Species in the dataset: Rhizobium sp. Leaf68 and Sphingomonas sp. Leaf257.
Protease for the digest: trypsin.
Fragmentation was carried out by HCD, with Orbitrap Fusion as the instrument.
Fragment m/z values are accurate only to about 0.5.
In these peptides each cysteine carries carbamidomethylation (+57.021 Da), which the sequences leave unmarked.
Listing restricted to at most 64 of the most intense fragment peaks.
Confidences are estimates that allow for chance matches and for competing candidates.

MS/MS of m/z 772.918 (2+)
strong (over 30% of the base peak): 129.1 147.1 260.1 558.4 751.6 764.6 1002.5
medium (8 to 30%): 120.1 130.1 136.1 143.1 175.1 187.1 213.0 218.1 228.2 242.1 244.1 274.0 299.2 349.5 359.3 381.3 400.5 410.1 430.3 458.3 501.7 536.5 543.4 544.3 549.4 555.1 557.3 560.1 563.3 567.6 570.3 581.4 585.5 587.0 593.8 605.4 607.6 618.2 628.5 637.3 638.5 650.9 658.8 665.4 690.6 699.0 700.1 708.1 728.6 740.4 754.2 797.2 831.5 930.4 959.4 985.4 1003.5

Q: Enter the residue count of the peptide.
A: Residue count: 14.

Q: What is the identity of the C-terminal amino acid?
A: Lysine, written K.

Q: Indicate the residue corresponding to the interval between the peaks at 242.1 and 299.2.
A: With a residue mass of 57.0, glycine (G) matches the gap of 57.1.

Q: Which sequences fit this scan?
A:
- (carb)-VVGRDETSDLAVLK [0.85]

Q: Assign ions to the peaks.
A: 129.1 [y1-18]; 143.1 [b1]; 147.1 [y1]; 242.1 [b2]; 260.1 [y2]; 299.2 [b3]; 359.3 [y3]; 430.3 [y4]; 543.4 [y5]; 558.4 [b10^2]; 570.3 [b5]; 985.4 [b9-17]; 1002.5 [b9]; 1003.5 [b9 iso1]

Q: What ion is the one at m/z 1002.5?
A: Peak m/z 1002.5 -> b9: the first 9 residues (VVGRDETSD), charge 1+.

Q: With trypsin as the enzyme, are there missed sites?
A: Yes, 1: after R4.

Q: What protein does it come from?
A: Protease (NS319_10665, A0A147J2Y6, Sphingomonas sanguinis), residues 152 to 165; number of other genes with the same peptide: 3.

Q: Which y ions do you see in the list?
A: y1, y2, y3, y4 and y5.